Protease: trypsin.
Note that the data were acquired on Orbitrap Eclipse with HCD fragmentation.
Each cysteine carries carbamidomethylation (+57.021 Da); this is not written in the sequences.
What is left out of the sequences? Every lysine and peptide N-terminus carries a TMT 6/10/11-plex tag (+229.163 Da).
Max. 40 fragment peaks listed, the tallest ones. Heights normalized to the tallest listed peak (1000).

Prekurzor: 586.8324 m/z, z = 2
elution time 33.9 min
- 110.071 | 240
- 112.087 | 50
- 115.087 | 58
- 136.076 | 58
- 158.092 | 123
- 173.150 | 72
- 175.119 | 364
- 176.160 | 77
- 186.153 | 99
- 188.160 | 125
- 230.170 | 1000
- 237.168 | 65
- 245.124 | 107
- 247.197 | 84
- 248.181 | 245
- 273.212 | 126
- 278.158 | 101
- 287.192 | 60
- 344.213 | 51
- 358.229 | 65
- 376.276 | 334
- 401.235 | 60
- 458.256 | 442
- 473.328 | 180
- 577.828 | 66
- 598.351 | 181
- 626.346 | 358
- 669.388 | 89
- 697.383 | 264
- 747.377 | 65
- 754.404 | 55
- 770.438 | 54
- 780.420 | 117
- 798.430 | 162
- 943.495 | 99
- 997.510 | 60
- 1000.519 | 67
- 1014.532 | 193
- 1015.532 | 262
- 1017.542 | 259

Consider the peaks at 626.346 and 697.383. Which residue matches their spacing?
The gap is 71.037, which matches alanine (A), residue mass 71.037.

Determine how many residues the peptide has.
Number of residues: 11.

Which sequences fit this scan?
GGGGPAATLSR (0.99)

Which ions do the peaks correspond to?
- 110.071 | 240 ?
- 112.087 | 50 Imm-R-NH3
- 115.087 | 58 ?
- 136.076 | 58 ?
- 158.092 | 123 y1-NH3
- 173.150 | 72 ?
- 175.119 | 364 y1
- 176.160 | 77 ?
- 186.153 | 99 ?
- 188.160 | 125 ?
- 230.170 | 1000 cleaved tag
- 237.168 | 65 ?
- 245.124 | 107 y2-NH3
- 247.197 | 84 ?
- 248.181 | 245 ?
- 273.212 | 126 ?
- 278.158 | 101 ?
- 287.192 | 60 b1
- 344.213 | 51 b2
- 358.229 | 65 ?
- 376.276 | 334 ?
- 401.235 | 60 b3
- 458.256 | 442 b4
- 473.328 | 180 ?
- 577.828 | 66 precursor-H2O++
- 598.351 | 181 a6
- 626.346 | 358 b6
- 669.388 | 89 a7
- 697.383 | 264 b7
- 747.377 | 65 ?
- 754.404 | 55 ?
- 770.438 | 54 a8
- 780.420 | 117 b8-H2O
- 798.430 | 162 b8
- 943.495 | 99 ?
- 997.510 | 60 ?
- 1000.519 | 67 ?
- 1014.532 | 193 ?
- 1015.532 | 262 ?
- 1017.542 | 259 ?

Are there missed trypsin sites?
No, none.